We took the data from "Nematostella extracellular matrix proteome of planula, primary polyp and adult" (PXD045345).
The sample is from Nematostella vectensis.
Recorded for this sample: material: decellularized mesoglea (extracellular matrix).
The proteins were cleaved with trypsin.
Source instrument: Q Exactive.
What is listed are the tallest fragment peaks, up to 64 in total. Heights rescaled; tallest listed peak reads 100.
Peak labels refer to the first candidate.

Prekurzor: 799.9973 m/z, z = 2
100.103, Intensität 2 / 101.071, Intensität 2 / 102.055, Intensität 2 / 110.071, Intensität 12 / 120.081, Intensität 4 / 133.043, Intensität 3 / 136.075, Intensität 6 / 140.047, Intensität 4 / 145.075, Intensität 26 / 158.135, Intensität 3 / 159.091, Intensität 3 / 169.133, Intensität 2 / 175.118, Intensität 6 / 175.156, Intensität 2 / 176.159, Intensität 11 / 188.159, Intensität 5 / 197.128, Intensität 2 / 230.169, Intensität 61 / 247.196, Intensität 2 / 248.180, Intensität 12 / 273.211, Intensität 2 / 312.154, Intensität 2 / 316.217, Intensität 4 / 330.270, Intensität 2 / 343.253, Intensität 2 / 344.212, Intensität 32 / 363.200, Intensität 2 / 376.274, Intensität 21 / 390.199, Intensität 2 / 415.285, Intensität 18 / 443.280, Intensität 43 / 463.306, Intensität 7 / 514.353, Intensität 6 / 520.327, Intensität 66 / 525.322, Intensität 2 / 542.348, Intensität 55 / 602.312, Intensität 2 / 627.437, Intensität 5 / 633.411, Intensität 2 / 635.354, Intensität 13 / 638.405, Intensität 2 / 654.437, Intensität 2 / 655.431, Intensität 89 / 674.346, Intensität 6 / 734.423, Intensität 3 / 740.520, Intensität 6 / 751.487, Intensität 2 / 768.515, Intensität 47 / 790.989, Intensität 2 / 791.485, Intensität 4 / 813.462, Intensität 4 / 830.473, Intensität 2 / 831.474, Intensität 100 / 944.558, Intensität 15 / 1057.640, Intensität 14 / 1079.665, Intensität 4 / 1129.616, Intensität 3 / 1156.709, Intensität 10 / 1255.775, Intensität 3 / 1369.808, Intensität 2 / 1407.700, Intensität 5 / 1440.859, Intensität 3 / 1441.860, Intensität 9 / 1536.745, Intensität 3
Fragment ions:
169.133  int PV-CO
197.128  int PV
230.169  intact tag
312.154  int PVD
316.217  a(1)
344.212  b(1)
376.274  y(1)
415.285  a(2)
443.280  b(2)
463.306  y(2)
514.353  a(3)
520.327  y(3)
525.322  b(3)-NH3
542.348  b(3)
627.437  a(4)
635.354  y(4)
638.405  b(4)-NH3
655.431  b(4)
734.423  y(5)
740.520  a(5)
751.487  b(5)-NH3
768.515  b(5)
790.989  p-H2O^2
791.485  p-NH3^2
813.462  y(6)-H2O
831.474  y(6)
944.558  y(7)
1057.640  y(8)
1079.665  b(8)
1156.709  y(9)
1255.775  y(10)
Match: (tmt)-NVVLIPVDGSK(tmt) - almost certain, 99%
PTMs: a TMT 6/10/11-plex tag on the N-terminus and a TMT 6/10/11-plex tag on K11 | Formula: C67[13C]8H129N15[15N]2O20 | Calculated mass: 1597.9809 Da | Mass error: -0.5 ppm | Share of listed intensity explained: 81% | Bonds covered: 10 of 10 | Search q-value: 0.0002 | Protein: UspA domain-containing protein (NEMVEDRAFT_v1g205274, A7S1B3) | Species: Nematostella vectensis | Stretches of unproven order: none